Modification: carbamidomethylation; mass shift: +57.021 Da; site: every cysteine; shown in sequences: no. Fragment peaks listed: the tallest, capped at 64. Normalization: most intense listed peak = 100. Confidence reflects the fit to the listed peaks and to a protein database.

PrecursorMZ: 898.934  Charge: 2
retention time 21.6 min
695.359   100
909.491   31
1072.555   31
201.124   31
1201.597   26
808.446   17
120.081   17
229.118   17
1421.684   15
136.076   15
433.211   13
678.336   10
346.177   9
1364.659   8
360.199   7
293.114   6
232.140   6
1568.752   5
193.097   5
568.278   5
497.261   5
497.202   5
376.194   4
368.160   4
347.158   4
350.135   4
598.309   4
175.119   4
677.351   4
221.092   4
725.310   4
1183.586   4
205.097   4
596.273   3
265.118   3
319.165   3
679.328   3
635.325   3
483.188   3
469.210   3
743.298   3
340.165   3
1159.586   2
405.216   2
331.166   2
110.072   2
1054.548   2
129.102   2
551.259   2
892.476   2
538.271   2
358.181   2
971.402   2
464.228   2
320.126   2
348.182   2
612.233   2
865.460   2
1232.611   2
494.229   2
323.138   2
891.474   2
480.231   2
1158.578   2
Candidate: DIFGYEYTIPTHQGR [99%]
Mods: none
Calculated monoisotopic mass: 1795.8529 Da
Matched intensity: 86%
Source protein: Tryptophanase (tnaA, Q9KN05)
Organism: Vibrio cholerae
Measured neutral mass: 1795.853 Da
Residues the ladder does not order: D1-I2
Assignments: [(175.119, "y1"), (232.140, "y2"), (360.199, "y3"), (497.261, "y4"), (598.309, "y5"), (695.359, "y6"), (808.446, "y7"), (909.491, "y8"), (1072.555, "y9"), (1201.597, "y10"), (1364.659, "y11"), (1421.684, "y12"), (1568.752, "y13"), (229.118, "b2"), (433.211, "b4"), (596.273, "b5"), (725.310, "b6"), (480.231, "y4-NH3"), (677.351, "y6-H2O"), (678.336, "y6-NH3"), (891.474, "y8-H2O"), (1054.548, "y9-H2O"), (1183.586, "y10-H2O"), (201.124, "a2"), (405.216, "a4"), (568.278, "a5"), (193.097, "int. GY-CO"), (205.097, "int. FG"), (221.092, "int. GY"), (265.118, "int. YT"), (293.114, "int. YE"), (350.135, "int. GYE"), (368.160, "int. FGY"), (464.228, "int. PTHQ"), (497.202, "int. FGYE"), (110.072, "immonium H"), (120.081, "immonium F"), (136.076, "immonium Y")]

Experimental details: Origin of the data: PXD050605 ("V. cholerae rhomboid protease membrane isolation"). Material from Vibrio cholerae O1 biovar El Tor str. N16961 was analysed. Sample conditions: strain: N16961; material: membrane fraction; fraction: gel band 10. Digestion protease: trypsin. Instrument | Orbitrap Fusion Lumos.